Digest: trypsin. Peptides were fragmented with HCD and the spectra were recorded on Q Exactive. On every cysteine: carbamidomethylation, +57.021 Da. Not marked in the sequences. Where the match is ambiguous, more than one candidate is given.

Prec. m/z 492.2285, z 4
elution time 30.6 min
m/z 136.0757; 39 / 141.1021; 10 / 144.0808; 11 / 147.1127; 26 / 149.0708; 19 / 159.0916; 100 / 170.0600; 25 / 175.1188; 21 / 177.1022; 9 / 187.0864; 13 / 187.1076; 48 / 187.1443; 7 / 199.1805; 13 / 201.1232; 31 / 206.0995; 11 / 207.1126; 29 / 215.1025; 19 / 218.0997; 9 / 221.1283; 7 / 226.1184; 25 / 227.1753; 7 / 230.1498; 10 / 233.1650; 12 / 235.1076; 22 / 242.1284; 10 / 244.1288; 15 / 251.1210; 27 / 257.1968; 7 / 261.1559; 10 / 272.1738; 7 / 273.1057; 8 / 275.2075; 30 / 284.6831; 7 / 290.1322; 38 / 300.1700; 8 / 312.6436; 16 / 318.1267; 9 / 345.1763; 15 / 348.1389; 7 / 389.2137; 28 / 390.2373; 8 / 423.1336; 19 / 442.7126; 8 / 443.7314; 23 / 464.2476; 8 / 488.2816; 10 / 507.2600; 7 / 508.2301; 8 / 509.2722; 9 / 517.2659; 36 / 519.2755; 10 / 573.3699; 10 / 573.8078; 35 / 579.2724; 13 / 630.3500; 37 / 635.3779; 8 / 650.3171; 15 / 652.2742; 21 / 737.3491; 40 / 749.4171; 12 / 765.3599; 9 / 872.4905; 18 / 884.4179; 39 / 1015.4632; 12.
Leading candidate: TKDFCIWMFSMEDKK
Confidence: 0.99
Mods: only the fixed ones; Molecular formula: C88H132N20O25S3; Precursor mass error: +0.7 ppm; Matched intensity: 37%; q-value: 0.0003; Measured neutral mass: 1964.885 Da; Order taken from the database: T1-K2, F4-C5
Fragment assignments:
m/z 136.0757; 39 = n/a / 141.1021; 10 = n/a / 144.0808; 11 = n/a / 147.1127; 26 = y1 / 149.0708; 19 = n/a / 159.0916; 100 = immonium W / 170.0600; 25 = n/a / 175.1188; 21 = n/a / 177.1022; 9 = n/a / 187.0864; 13 = n/a / 187.1076; 48 = y3-NH3++ / 187.1443; 7 = n/a / 199.1805; 13 = n/a / 201.1232; 31 = n/a / 206.0995; 11 = n/a / 207.1126; 29 = n/a / 215.1025; 19 = n/a / 218.0997; 9 = n/a / 221.1283; 7 = n/a / 226.1184; 25 = n/a / 227.1753; 7 = n/a / 230.1498; 10 = b2 / 233.1650; 12 = n/a / 235.1076; 22 = n/a / 242.1284; 10 = n/a / 244.1288; 15 = n/a / 251.1210; 27 = n/a / 257.1968; 7 = y2-H2O / 261.1559; 10 = n/a / 272.1738; 7 = n/a / 273.1057; 8 = n/a / 275.2075; 30 = y2 / 284.6831; 7 = n/a / 290.1322; 38 = n/a / 300.1700; 8 = n/a / 312.6436; 16 = n/a / 318.1267; 9 = b5-NH3++ / 345.1763; 15 = b3 / 348.1389; 7 = n/a / 389.2137; 28 = n/a / 390.2373; 8 = y3 / 423.1336; 19 = int DFC / 442.7126; 8 = y7++ / 443.7314; 23 = n/a / 464.2476; 8 = n/a / 488.2816; 10 = n/a / 507.2600; 7 = n/a / 508.2301; 8 = y8++ / 509.2722; 9 = n/a / 517.2659; 36 = n/a / 519.2755; 10 = y4 / 573.3699; 10 = n/a / 573.8078; 35 = n/a / 579.2724; 13 = n/a / 630.3500; 37 = n/a / 635.3779; 8 = n/a / 650.3171; 15 = y5 / 652.2742; 21 = b5 / 737.3491; 40 = y6 / 749.4171; 12 = n/a / 765.3599; 9 = b6 / 872.4905; 18 = n/a / 884.4179; 39 = y7 / 1015.4632; 12 = y8.